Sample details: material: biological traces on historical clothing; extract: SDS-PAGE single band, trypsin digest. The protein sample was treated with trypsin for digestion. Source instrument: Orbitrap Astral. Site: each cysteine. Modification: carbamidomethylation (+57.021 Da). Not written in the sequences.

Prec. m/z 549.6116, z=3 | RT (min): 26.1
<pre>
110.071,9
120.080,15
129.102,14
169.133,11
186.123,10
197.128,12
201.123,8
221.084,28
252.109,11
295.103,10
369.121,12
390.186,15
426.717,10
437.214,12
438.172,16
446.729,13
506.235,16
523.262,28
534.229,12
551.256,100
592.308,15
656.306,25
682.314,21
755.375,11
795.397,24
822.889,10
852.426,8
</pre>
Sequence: GGTTHLDLPVFNTM[+15.9949]K
Probability correct: 90%
PTMs: oxidation on M14 | Chemical formula: C72H115N19O23S | Calculated mass: 1645.8134 Da | Matched intensity: 35% | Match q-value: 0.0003 | Neutral mass: 1645.813 Da
Annotation:
656.306  y5
755.375  y6
852.426  y7
426.717  y7^2
682.314  b7
795.397  b8
446.729  b9^2
129.102  y1-18
592.308  y5-64
110.071  imm H
120.080  imm F